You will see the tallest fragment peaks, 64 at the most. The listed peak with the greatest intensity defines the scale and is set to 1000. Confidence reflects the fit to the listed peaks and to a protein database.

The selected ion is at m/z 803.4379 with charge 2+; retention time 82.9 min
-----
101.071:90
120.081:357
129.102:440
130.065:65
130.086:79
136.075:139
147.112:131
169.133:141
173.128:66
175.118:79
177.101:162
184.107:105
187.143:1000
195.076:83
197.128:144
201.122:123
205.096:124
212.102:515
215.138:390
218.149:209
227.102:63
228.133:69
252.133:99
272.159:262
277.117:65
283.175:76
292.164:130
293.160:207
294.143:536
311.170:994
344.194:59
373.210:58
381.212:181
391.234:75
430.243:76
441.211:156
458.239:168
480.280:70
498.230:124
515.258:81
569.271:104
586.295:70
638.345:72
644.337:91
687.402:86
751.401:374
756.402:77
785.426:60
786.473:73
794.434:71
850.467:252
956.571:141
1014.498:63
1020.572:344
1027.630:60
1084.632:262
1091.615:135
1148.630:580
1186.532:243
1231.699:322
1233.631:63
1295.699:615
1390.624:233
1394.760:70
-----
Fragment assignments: immonium F at 120.081, y1-H2O at 129.102, y1-NH3 at 130.086, y1 at 147.112, int PV-CO at 169.133, int LS-CO at 173.128, int FG-CO at 177.101, a2 at 184.107, b2-NH3 at 195.076, int PV at 197.128, int LS at 201.122, int FG at 205.096, b2 at 212.102, a3 at 283.175, b3-H2O at 293.160, b3-NH3 at 294.143, b3 at 311.170, int PVF at 344.194, a4 at 430.243, b4-NH3 at 441.211, b4 at 458.239, b5-NH3 at 498.230, b5 at 515.258, b6-NH3 at 569.271, b6 at 586.295, y7-CH4SO at 687.402, y7 at 751.401, b8 at 756.402, y8-CH4SO at 786.473, precursor-H2O 2+ at 794.434, y8 at 850.467, y10-CH4SO at 956.571, y10 at 1020.572, y12-CH4SO at 1084.632, y11 at 1091.615, y12 at 1148.630, y13-CH4SO at 1231.699, y13 at 1295.699, y14 at 1394.760
Suggested sequence: NPVFGAGLVGTM[+15.9949]LSVK, 99%
Mods: oxidation on M12; Calculated mass: 1604.8596 Da; Matched intensity: 68%; Bonds covered: 8 of 15; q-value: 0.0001; Order not fixed by the main ion series: N1-P2, G7-L8, G10-V15

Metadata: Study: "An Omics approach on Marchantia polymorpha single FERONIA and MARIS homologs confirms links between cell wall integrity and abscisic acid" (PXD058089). The biological source of the sample is Marchantia polymorpha. Recorded for this sample: run type: fraction series; material: thallus with rhizoids; pooled conditions: Tak-1, Tak-2, Mpfer-1, Mpmri-1; extract: strong cation exchange fractionation; fraction: SCX fraction 7. Digestion of the proteins employed trypsin. Instrument: Q Exactive Plus, HCD.